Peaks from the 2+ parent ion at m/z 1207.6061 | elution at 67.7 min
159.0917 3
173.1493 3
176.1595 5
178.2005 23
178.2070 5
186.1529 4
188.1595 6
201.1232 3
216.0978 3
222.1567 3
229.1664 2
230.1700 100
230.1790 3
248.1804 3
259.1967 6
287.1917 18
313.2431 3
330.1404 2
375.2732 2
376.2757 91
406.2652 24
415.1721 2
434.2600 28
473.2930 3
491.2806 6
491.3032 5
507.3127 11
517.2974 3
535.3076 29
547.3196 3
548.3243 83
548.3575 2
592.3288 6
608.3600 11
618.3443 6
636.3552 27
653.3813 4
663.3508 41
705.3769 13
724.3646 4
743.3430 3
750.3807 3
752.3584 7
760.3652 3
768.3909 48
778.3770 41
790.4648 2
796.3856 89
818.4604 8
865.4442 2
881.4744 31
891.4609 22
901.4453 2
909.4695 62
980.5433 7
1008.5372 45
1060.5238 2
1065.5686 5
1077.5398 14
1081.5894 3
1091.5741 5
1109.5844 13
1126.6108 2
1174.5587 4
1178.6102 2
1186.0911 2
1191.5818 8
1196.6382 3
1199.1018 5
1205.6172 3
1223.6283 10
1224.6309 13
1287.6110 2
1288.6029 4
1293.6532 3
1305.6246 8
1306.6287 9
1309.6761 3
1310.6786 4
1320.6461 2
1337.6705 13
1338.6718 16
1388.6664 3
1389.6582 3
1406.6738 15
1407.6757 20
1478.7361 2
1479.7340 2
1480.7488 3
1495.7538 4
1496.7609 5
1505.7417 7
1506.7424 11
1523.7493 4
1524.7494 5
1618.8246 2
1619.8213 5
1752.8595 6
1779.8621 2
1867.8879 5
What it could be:
- [+229.1629]-GFTTC[+57.0215]IVTNNWLDDGDK[+229.1629] (prob. 99%)
PTMs: a TMT 6/10/11-plex tag on the N-terminus, carbamidomethylation on C5 and a TMT 6/10/11-plex tag on K17 | Chemical formula: C100[13C]8H166N24[15N]2O34S | Theoretical neutral mass: 2413.1990 Da | Mass error: -0.5 ppm | Bond coverage: 16 of 16 | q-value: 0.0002 | Taxon: Mus musculus | Observed mass: 2413.198 Da
Fragment assignments: intact tag at 230.1700, y1 at 376.2757, b5 at 796.3856, y3 at 548.3243, b6 at 909.4695, a5 at 768.3909, b7 at 1008.5372, y4 at 663.3508, y5 at 778.3770, a6 at 881.4744, b3 at 535.3076, b2 at 434.2600, b4 at 636.3552, a2 at 406.2652, y6 at 891.4609, y10 13C at 1407.6757, b1 at 287.1917, b10 13C at 1338.6718, y10 at 1406.6738, y7 at 1077.5398, b8 at 1109.5844, b9 13C at 1224.6309, b10 at 1337.6705, a4 at 608.3600, y11 13C at 1506.7424, a3 at 507.3127, b9 at 1223.6283, y9 13C at 1306.6287, y9 at 1305.6246, y8 at 1191.5818, y11 at 1505.7417, a7 at 980.5433, b4-H2O at 618.3443, a1 at 259.1967, parent-NH3 2+ at 1199.1018, a11 13C at 1496.7609, y2 at 491.3032, b11 13C at 1524.7494, b8-H2O at 1091.5741, b12-NH3 at 1619.8213, y8-NH3 at 1174.5587, a10 13C at 1310.6786, b11 at 1523.7493, y9-NH3 at 1288.6029, a11 at 1495.7538, y5-H2O at 760.3652, b3-H2O at 517.2974, b9-H2O at 1205.6172, y10-NH3 at 1389.6582, y2-H2O at 473.2930, a8 at 1081.5894, Imm-W at 159.0917, a10 at 1309.6761, y10-H2O at 1388.6664, TN internal at 216.0978, VT internal at 201.1232, TNN internal at 330.1404, y9-H2O at 1287.6110, b10-NH3 at 1320.6461, y7-NH3 at 1060.5238, NNW internal at 415.1721, y12 at 1618.8246

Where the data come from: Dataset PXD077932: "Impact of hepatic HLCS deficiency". Sample species: Mus musculus. Recorded for this sample: run type: fraction series; material: liver; genotype: Hlcs floxed; time: 24 h fasted; tmt mix: eGFP-injected control and iCre-injected Hlcs liver knockout; fraction: 7. The proteins were cleaved with trypsin. MS2 spectra: HCD, acquired on Orbitrap Fusion Lumos.